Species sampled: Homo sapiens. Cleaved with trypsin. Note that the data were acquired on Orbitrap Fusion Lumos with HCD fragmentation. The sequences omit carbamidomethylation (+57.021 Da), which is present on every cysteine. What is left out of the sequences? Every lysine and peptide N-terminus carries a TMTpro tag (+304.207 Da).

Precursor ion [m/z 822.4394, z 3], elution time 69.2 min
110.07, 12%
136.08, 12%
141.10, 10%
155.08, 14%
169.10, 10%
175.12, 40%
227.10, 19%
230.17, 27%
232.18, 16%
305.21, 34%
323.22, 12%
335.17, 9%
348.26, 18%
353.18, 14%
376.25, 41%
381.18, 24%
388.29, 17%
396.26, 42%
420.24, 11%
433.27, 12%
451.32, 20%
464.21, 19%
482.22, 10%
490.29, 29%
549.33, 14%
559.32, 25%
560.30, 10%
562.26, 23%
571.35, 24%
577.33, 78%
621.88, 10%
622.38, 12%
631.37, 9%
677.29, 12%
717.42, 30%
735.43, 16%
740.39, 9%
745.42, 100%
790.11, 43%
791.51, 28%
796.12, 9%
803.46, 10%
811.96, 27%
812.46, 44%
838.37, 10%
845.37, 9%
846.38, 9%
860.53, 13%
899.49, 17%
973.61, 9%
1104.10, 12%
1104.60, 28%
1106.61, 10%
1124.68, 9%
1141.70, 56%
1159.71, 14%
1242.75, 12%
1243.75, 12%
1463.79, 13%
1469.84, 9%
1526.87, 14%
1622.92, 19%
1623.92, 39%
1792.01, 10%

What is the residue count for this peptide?
Residue count: 19.

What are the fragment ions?
int PA-CO = 141.10, int PG = 155.08, int PA = 169.10, y(1) = 175.12, int PE = 227.10, cleaved tag = 305.21, a(1) = 348.26, int SPAP = 353.18, b(1) = 376.25, int PGPE = 381.18, y(4)^2+ = 396.26, b(2) = 433.27, int PGPET = 482.22, b(3) = 490.29, a(4) = 549.33, b(4)-H2O = 559.32, y(8)-H3PO4^2+ = 571.35, b(4) = 577.33, y(9)-H3PO4^2+ = 621.88, y(9)-H3PO4^2+ M+1 = 622.38, a(6) = 717.42, b(6) = 745.42, y(4) = 791.51, y(13)-H3PO4^2+ = 811.96, y(13)-H3PO4^2+ M+1 = 812.46, y(5)-H3PO4 = 860.53, b(8) = 899.49, y(6)-H3PO4 = 973.61, y(8)-H3PO4 = 1141.70, y(9)-H3PO4 = 1242.75, y(9)-H3PO4 M+1 = 1243.75, y(13)-H3PO4 = 1622.92

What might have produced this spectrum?
AGGSPAPGPETPAIS(ph)PSKR
P(correct): 99%

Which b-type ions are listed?
b1, b2, b3, b4, b6 and b8.

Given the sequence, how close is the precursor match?
The m/z calculates to 822.4397, so the error is -0.4 ppm.